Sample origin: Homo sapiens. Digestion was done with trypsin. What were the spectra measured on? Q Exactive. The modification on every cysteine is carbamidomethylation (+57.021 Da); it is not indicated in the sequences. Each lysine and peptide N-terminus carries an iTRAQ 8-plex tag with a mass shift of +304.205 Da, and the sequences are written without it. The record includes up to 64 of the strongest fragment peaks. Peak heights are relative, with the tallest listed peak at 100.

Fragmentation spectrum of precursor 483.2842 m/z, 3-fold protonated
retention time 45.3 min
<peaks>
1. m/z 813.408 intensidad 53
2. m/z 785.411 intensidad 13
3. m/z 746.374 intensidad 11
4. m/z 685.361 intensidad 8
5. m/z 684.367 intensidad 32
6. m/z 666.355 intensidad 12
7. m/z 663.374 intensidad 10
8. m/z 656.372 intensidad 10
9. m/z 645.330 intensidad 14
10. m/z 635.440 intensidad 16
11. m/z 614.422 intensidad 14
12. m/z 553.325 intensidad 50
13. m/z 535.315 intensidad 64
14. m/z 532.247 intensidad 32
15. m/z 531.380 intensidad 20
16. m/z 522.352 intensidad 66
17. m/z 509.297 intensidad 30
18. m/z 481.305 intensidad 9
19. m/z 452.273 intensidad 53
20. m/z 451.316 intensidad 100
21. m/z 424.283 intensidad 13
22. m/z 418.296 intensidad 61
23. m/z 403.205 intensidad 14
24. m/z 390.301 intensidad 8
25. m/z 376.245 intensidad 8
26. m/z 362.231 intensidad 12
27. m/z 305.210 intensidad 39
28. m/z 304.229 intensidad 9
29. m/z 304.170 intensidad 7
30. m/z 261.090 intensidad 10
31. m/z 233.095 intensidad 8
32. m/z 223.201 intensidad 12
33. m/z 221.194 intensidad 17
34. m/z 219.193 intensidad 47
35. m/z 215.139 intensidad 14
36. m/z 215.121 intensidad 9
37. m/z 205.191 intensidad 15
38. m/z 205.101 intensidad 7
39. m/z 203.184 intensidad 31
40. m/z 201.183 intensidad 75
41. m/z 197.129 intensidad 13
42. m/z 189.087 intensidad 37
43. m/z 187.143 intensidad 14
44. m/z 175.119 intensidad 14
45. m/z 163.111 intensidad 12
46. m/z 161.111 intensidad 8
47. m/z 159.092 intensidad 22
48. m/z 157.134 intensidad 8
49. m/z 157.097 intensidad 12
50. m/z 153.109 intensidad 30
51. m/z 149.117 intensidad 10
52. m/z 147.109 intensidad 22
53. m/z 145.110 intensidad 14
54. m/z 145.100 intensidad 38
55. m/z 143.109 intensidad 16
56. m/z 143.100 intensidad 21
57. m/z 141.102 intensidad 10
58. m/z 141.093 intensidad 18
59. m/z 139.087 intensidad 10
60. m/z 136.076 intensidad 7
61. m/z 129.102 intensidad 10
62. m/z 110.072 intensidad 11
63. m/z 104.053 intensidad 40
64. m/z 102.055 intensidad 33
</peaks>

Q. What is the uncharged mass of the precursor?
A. The neutral mass is 1446.831 Da, from (m/z − 1.00728) × 3.

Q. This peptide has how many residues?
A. The peptide has 7 residues.

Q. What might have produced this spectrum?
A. FTMELAK
Confidence: near certain
Next best: nothing close

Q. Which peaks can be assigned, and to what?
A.
102.06 E immonium
104.05 M immonium
305.21 tag ion
424.28 a1
451.32 y1
522.35 y2
535.32 b2-18
553.33 b2
635.44 y3
656.37 a3
666.36 b3-18
684.37 b3
785.41 a4
813.41 b4
Likely co-fragmented peptide: ILTATIENNR, charge 3, m/z 483.62; its peaks: y1 175.12, y3 403.21, b2 531.38, y4 532.25, y5 645.33, y6 746.37